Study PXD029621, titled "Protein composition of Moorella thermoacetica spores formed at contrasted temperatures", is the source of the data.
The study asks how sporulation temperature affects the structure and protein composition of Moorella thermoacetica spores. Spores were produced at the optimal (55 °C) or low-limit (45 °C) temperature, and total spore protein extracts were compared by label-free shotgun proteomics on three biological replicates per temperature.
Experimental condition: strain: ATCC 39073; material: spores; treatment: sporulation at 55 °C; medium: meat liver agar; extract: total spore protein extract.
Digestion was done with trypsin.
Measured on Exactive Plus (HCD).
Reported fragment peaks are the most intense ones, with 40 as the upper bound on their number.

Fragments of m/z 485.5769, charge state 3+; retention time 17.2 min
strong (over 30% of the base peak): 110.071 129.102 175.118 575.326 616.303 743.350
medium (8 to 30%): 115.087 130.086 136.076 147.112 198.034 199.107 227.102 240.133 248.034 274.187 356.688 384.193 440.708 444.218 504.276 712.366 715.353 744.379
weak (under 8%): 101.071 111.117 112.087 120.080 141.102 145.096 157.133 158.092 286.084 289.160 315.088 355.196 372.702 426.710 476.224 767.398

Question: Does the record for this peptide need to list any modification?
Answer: No, none.

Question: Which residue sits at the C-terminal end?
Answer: Arginine (R).

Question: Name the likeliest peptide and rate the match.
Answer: SRAEMPAHATEVR [confident, 99%]

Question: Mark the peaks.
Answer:
y1: 175.118
y2: 274.187
y4: 504.276
y6: 712.366
y6++: 356.688
b3++: 158.092
b4: 444.218
b7: 743.350
b8++: 440.708
b9++: 476.224
a7: 715.353
immonium H: 110.071
immonium R-NH3: 112.087

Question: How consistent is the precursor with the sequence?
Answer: Compared with the calculated m/z (485.5771), the error amounts to -0.5 ppm.

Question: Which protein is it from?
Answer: NADP(+)-dependent formate dehydrogenase subunit beta (fdhB, P77907), residues 474 to 486 (shared; other genes: 2).

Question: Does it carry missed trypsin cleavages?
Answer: Cleavage did not occur after R2; the total is 1.

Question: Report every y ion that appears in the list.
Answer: y1, y2, y4 and y6.